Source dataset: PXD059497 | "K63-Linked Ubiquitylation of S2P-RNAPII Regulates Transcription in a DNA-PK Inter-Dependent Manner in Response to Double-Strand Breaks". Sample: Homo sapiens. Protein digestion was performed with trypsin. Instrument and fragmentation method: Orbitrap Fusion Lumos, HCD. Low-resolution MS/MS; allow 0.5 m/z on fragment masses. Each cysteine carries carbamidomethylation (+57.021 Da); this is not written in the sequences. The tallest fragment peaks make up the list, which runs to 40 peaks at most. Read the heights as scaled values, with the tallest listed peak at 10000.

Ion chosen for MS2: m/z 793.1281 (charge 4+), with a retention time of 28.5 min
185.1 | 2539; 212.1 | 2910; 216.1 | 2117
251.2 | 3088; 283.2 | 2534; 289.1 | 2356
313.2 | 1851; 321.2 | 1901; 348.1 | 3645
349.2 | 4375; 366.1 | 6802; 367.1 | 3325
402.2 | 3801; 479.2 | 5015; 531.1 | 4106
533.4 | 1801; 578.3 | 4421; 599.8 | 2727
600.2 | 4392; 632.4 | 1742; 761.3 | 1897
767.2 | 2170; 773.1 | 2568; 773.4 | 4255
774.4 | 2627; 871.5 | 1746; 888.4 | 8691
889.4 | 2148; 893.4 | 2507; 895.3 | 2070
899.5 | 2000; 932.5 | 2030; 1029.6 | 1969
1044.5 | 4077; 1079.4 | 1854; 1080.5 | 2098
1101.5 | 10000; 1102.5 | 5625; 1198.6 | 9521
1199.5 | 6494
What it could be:
#1 NNHIVAEDPSKGFGKDDFPGGVDNQELNR (prob. 0.90)
Mods: none; Molecular formula: C135H205N41O48; Monoisotopic mass: 3168.4861 Da; Precursor mass error: -0.9 ppm; Intensity explained: 66%; From protein: Chromodomain-helicase-DNA-binding protein 7 (CHD7, Q9P2D1); Organism: Homo sapiens; Residues the ladder does not order: N1-H3, A6-D8, P9-F18, G21-V22, N24-Q25, N28-R29
Identified fragments: y10 = 1101.5 | y11 = 1198.6 | y7 = 888.4 | b3 = 366.1 | y11 M+1 = 1199.5 | y10 M+1 = 1102.5 | b4 = 479.2 | b5 = 578.3 | y6 = 773.4 | y4 = 531.1 | y9 = 1044.5 | y3 = 402.2 | b3-H2O = 348.1 | b2-NH3 = 212.1 | y11²⁺ = 599.8 | y6 M+1 = 774.4 | b8 = 893.4 | y2 = 289.1 | y7 M+1 = 889.4 | b7-NH3 or b22³⁺ = 761.3